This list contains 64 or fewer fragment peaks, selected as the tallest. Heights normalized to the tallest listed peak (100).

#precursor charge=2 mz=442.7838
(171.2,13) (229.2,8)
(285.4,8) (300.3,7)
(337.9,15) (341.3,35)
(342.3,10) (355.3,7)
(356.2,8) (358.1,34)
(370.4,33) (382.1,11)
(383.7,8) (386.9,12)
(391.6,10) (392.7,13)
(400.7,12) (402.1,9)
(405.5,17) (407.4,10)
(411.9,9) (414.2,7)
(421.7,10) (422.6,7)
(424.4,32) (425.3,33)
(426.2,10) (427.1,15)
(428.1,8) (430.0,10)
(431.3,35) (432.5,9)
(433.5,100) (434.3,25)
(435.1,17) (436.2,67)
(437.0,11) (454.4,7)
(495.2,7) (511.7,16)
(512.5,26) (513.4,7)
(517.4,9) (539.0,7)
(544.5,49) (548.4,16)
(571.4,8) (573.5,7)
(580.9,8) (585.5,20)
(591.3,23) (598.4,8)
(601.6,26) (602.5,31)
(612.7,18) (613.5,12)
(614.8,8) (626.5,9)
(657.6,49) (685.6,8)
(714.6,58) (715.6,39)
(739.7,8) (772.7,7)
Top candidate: AVLFIPPK - 98%
Mods: none
Molecular formula: C45H73N9O9
Mass error: -0.1 ppm
Bond coverage: 5 of 7
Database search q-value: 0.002
Residues the ladder does not order: P6-K8
Interpreted peaks:
  341.3 y3
  454.4 y4
  601.6 y5
  714.6 y6
  358.1 y6^2
  407.4 y7^2
  171.2 b2
  431.3 b4
  544.5 b5
  432.5 b4 M+1

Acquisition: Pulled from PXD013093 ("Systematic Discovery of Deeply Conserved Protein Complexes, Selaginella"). Species: Selaginella moellendorffii. Recorded for this sample: run type: fraction series; material: green tissue; extract: native protein extract, size exclusion chromatography; fraction: SEC fraction 04. The peptides come from proteins digested with trypsin. The mass spectrometer used for acquisition was Orbitrap Fusion Lumos. Expect fragment mass errors of up to 0.5 m/z.